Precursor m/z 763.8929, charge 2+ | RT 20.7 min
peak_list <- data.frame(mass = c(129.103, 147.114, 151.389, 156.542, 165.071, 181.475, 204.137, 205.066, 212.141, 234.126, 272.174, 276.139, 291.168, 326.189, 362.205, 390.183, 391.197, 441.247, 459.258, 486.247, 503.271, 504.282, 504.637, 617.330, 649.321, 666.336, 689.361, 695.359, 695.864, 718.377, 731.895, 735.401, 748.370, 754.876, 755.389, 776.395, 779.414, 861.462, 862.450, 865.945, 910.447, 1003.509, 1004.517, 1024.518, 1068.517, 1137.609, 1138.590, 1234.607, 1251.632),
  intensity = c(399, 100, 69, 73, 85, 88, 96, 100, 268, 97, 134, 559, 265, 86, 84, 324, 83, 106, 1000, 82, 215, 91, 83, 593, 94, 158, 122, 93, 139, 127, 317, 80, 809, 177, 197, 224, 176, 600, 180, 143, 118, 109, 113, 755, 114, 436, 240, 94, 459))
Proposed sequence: M(+15.99)KNLYIMGTPASGK
Estimated confidence: near certain
Alternatives: none found
Modifications: oxidation on M1
Formula: C66H111N17O20S2
Monoisotopic mass: 1525.7633 Da
Mass error: +5.2 ppm
Share of listed intensity explained: 78%
Backbone bonds with an ion: 11 of 13
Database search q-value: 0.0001
From protein: DRTGG domain-containing protein (SAMN02745219_01242, A0A1M6EMC6)
Position in protein: 1-14
Stretches of unproven order: M1-K2, G8-T9
Ions assigned:
ion	m/z
y1-H2O	129.10
y1	147.11
y2	204.14
b2-CH4SO	212.14
b2	276.14
y3	291.17
y4	362.21
b3	390.18
int(NLY)	391.20
y5-H2O	441.25
y5	459.26
b4-NH3	486.25
b4	503.27
int(NLYI)	504.28
y7	617.33
b5	666.34
p-CH4SO++	731.90
y8	748.37
p-H2O++	754.88
p-NH3++	755.39
b6	779.41
y9	861.46
b7	910.45
y10	1024.52
b9	1068.52
y11	1137.61
y12-NH3	1234.61
y12	1251.63

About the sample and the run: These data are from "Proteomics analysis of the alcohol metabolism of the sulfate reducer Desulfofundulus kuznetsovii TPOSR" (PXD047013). Source organism: Desulfofundulus sp. TPOSR. Conditions of this sample: strain: TPOSR (DSM 110707); genome: GCF_011393055.1; material: cells; treatment: lactate (20 mM) as electron donor; time: mid-exponential phase. The sample was digested using trypsin. Measured on Orbitrap Exploris 480 (HCD).